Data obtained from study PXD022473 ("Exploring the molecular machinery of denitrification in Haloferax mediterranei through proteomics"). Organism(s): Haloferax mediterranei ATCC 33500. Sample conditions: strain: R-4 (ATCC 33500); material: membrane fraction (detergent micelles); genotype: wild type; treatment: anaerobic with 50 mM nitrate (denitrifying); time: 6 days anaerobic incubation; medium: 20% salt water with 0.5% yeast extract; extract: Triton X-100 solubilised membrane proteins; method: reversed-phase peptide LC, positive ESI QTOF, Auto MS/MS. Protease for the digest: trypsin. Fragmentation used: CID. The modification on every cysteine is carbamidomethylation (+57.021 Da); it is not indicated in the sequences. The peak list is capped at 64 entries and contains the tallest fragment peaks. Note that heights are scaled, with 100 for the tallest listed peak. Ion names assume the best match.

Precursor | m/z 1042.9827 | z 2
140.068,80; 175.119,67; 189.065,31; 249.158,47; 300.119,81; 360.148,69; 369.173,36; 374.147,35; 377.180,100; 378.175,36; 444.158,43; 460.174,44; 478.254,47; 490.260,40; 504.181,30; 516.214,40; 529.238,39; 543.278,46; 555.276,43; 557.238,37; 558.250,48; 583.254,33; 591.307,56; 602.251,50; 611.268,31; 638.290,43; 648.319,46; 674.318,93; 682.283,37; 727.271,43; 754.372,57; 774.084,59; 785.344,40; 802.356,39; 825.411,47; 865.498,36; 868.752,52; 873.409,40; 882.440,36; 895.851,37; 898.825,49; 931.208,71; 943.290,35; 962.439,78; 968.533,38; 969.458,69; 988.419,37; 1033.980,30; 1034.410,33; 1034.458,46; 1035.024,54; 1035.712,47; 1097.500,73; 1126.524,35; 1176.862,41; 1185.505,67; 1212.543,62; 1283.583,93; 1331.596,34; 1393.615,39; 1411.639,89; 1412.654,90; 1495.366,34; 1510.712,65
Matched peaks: 175.119: y1; 377.180: y3; 490.260: y4; 591.307: y5; 754.372: y6; 825.411: y7; 882.440: y8; 969.458: y9; 1212.543: y11; 1283.583: y12; 1411.639: y13; 1510.712: y14; 674.318: b7; 873.409: b9; 1331.596: b14; 360.148: y3-NH3; 1393.615: y13-H2O; 444.158: b5-H2O; 557.238: b6-H2O; 785.344: b8-NH3; 1185.505: b12-H2O; 1033.980: p-H2O++; 1034.458: p-NH3++; 1412.654: y13 iso1
Rank 1: GMGDTLVQADQSGAYTLSDR (0.99)
Elemental formula: C85H137N25O34S
Calculated mass: 2083.9480 Da
Explained intensity: 44%
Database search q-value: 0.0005
Precursor neutral mass: 2083.951 Da
Residues whose order the peaks leave open: G1-L6, D10-Q11, S18-D19